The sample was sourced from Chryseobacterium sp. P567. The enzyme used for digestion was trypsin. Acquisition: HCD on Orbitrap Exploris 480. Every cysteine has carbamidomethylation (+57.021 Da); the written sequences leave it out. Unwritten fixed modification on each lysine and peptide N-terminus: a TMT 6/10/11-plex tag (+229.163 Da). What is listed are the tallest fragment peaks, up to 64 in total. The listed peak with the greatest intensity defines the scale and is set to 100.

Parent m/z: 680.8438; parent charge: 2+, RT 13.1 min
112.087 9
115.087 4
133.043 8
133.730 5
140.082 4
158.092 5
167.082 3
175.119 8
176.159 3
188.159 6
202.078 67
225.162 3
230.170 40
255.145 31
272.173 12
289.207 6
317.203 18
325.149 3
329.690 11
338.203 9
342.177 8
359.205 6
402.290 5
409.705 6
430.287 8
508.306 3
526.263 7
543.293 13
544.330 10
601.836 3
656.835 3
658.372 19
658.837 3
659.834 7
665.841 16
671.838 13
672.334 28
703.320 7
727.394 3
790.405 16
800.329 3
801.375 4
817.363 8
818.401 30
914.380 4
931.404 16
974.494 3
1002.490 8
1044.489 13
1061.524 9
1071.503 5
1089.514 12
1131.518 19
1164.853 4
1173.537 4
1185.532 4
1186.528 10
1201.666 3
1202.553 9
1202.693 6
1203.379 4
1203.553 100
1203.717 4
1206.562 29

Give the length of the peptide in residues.
It contains 10 residues.

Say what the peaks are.
  112.087 imm. R-NH3
  133.043 imm. C(cam)
  158.092 y1-NH3
  175.119 y1
  230.170 tag ion
  255.145 y2-NH3
  272.173 y2
  289.207 a1
  317.203 b1
  342.177 y3-NH3
  359.205 y3
  402.290 a2
  430.287 b2
  526.263 y5-NH3
  543.293 y5
  544.330 b3
  658.372 b4
  671.838 precursor-H2O(2+)
  672.334 precursor-NH3(2+)
  703.320 y6
  790.405 a5
  800.329 y7-NH3
  801.375 b5-NH3
  817.363 y7
  818.401 b5
  914.380 y8-NH3
  931.404 y8
  974.494 a7
  1002.490 b7
  1044.489 y9
  1061.524 a8
  1071.503 b8-H2O
  1089.514 b8

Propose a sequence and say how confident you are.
{"SLNNCPSSPR": 0.99}

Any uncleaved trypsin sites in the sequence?
Zero missed sites.